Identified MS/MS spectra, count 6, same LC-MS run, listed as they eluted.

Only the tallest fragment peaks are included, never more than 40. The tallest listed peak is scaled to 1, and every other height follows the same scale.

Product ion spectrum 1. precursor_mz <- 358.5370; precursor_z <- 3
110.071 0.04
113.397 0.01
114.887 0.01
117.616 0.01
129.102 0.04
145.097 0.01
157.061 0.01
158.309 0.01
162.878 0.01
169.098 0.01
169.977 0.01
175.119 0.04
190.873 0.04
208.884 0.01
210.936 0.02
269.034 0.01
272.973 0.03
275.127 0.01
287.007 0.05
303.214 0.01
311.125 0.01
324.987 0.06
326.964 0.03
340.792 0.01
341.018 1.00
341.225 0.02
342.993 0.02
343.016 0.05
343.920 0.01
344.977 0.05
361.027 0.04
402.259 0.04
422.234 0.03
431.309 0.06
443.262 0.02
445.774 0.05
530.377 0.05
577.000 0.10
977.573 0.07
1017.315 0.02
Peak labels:
* 175.119 = y_1 +R
* 303.214 = y_2 +K
* 431.309 = y_3 +K
* 530.377 = y_4 +V
* 443.262 = y_7^2 +PEE
Possible identities:
* STPEEVKKR - 90%
Modifications: none | Molecular formula: C45H80N14O16 | Calculated mass: 1072.5877 Da | Residues whose order the peaks leave open: S1-T2, P3-E5

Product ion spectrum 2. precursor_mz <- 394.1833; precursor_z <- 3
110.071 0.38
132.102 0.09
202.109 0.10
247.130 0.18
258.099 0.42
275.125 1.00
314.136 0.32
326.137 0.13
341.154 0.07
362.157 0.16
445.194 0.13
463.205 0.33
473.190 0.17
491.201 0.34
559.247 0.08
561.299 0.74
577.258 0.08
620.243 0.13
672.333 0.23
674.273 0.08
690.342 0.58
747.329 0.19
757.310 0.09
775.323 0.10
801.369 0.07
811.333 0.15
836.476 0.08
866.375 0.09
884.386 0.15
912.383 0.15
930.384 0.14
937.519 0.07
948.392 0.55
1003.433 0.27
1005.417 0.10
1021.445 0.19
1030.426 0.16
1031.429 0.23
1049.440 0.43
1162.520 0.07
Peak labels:
* 132.102 = y_1 +L
* 561.299 = y_5
* 690.342 = y_6 +E
* 275.125 = b_2 +HH
* 362.157 = b_3 +S
* 491.201 = b_4 +E
* 620.243 = b_5 +E
* 948.392 = b_8 +GRD
* 1049.440 = b_9 +T
* 672.333 = y_6-18
* 801.369 = y_7-18
* 473.190 = b_4-18
* 930.384 = b_8-18
* 1031.429 = b_9-18
* 247.130 = a_2
* 463.205 = a_4
* 1021.445 = a_9
* 110.071 = immonium H
Possible identities:
* HHSEEGRDTL - 99%
Modifications: none | Molecular formula: C47H73N17O19 | Calculated mass: 1179.5269 Da | Residues whose order the peaks leave open: G6-D8

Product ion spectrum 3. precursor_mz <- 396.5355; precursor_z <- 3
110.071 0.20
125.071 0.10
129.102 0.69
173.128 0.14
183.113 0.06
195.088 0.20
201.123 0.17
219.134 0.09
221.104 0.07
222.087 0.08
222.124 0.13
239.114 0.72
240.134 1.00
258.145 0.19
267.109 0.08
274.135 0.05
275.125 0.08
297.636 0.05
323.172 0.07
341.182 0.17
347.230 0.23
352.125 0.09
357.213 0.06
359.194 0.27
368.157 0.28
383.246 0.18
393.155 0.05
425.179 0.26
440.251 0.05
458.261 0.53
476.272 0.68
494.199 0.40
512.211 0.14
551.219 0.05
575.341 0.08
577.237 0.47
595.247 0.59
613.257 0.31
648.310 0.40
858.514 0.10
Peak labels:
* 219.134 = y_2 +TV
* 347.230 = y_3 +K
* 476.272 = y_4 +E
* 575.341 = y_5 +V
* 239.114 = b_2 +TH
* 368.157 = b_3 +E
* 425.179 = b_4 +G
* 512.211 = b_5 +S
* 613.257 = b_6 +T
* 201.123 = y_2-18
* 458.261 = y_4-18
* 221.104 = b_2-18
* 494.199 = b_5-18
* 595.247 = b_6-18
* 240.134 = internal EK-18
* 258.145 = internal EK
* 267.109 = internal HE
* 341.182 = internal EKT-18
* 357.213 = internal VEK
* 359.194 = internal EKT
* 110.071 = immonium H
Possible identities:
* THEGSTVEKTV - 99%
Modifications: none | Molecular formula: C49H82N14O20 | Calculated mass: 1186.5830 Da | Residues whose order the peaks leave open: T1-H2, T10-V11

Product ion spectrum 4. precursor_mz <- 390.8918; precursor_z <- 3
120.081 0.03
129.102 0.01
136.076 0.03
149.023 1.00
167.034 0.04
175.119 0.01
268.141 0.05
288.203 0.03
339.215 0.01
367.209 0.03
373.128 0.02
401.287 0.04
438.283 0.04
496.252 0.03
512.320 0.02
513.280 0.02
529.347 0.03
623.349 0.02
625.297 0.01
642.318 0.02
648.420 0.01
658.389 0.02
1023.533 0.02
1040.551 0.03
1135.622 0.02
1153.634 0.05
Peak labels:
* 288.203 = y_2 +RL
* 401.287 = y_3 +L
* 529.347 = y_4 +Q
* 658.389 = y_5 +E
* 513.280 = b_4
* 642.318 = b_5 +E
* 512.320 = y_4-17
* 268.141 = b_2-17
* 367.209 = b_3-17
* 496.252 = b_4-17
* 625.297 = b_5-17
Possible identities:
* QRVEEQLRL - 99%
Modifications: none | Molecular formula: C49H87N17O16 | Calculated mass: 1169.6517 Da | Residues whose order the peaks leave open: Q1-E4, R8-L9

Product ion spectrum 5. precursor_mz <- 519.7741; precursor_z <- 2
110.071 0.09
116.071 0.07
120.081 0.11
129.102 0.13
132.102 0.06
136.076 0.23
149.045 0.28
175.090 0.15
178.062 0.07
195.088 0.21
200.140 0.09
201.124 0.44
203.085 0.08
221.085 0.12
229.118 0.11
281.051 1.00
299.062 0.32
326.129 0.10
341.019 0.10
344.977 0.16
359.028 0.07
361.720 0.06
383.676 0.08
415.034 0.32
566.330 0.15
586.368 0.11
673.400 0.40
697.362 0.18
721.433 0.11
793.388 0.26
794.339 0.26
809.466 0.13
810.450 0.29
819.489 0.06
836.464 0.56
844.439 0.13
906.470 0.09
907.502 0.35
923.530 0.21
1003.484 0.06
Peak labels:
* 586.368 = y_5
* 673.400 = y_6 +S
* 836.464 = y_7 +Y
* 907.502 = y_8 +A
* 203.085 = b_2 +MA
* 793.388 = b_7
* 175.090 = a_2
* 136.076 = immonium Y
Possible identities:
* MAYSNLLRA - 99%
Modifications: none | Molecular formula: C45H75N13O13S | Calculated mass: 1037.5328 Da | Residues whose order the peaks leave open: N5-L7, R8-A9
Likely co-fragmented peptide: GHMFPSHLL, charge 2, m/z 519.76; its peaks: y_1 132.102, b_2 195.088, b_3 326.129, y_5 566.330, b_7 794.339, y_7 844.439

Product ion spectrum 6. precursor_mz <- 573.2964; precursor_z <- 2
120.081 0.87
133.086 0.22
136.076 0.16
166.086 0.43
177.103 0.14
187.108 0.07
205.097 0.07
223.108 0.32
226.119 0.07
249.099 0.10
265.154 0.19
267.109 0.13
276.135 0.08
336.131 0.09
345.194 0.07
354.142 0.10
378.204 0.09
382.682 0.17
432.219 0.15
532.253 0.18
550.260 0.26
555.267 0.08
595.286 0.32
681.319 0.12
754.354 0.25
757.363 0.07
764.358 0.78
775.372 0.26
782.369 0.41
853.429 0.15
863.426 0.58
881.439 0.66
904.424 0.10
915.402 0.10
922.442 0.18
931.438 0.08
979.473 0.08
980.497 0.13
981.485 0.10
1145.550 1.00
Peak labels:
* 166.086 = y_1 +F
* 265.154 = y_2 +V
* 681.319 = b_6
* 782.369 = b_7 +T
* 881.439 = b_8 +V
* 980.497 = b_9 +V
* 764.358 = b_7-18
* 382.682 = b_7-18^2
* 863.426 = b_8-18
* 432.219 = b_8-18^2
* 120.081 = immonium F
Possible identities:
* VHEDSLTVVF - 90%
Modifications: none | Molecular formula: C52H80N12O17 | Calculated mass: 1144.5764 Da | Residues whose order the peaks leave open: V1-L6
Likely co-fragmented peptide: EHSPVPAGFGF, charge 2, m/z 572.78; its peaks: y_2 223.108, b_2 267.109, b_3 354.142, b_5 550.260, y_6 595.286, b_8 775.372, b_9 922.442

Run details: This one is from Homo sapiens. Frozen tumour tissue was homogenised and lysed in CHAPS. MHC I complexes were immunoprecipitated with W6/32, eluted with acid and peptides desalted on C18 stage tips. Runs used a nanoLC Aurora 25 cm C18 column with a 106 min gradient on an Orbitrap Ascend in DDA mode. Sample details: material: primary tumor tissue (colon); clinical group: colorectal adenocarcinoma; extract: HLA class I peptides (W6/32 immunoprecipitation). These peptides were analyzed without prior protease digestion. The mass spectrometer was Orbitrap Ascend.